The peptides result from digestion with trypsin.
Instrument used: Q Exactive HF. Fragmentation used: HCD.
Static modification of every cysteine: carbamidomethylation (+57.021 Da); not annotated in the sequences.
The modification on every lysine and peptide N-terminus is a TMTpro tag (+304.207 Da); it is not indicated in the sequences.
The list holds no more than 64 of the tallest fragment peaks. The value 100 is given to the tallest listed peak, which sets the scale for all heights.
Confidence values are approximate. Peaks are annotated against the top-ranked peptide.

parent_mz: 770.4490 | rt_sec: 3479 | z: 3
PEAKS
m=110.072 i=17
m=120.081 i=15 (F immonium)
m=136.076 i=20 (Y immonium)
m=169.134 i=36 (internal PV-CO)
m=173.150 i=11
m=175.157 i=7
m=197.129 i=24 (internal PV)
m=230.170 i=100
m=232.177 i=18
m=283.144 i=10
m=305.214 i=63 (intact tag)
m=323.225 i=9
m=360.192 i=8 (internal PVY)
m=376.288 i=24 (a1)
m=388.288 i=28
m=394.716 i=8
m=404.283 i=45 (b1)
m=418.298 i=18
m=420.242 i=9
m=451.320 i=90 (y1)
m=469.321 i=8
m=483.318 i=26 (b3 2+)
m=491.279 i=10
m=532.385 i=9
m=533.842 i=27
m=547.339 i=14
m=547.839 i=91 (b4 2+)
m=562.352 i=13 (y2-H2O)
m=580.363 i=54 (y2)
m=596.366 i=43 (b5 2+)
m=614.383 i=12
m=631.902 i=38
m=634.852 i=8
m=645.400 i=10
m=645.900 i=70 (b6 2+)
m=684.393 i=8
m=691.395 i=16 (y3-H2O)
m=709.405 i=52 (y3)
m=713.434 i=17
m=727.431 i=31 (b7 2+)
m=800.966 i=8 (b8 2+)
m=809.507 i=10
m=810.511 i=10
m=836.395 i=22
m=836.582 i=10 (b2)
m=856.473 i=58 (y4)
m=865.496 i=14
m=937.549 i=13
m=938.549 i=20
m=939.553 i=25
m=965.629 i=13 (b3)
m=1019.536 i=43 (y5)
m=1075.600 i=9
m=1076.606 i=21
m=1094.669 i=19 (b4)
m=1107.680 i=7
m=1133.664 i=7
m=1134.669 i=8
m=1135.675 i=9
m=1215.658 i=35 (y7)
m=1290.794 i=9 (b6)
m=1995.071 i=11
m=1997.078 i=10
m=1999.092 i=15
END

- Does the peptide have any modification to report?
  None.

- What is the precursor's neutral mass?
  2308.325 Da. Working: subtract the proton mass 1.00728 from the m/z, then multiply by 3.

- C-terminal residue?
  It is lysine (K).

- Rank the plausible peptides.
  VKEEPVYFEEK
Reliability: 99%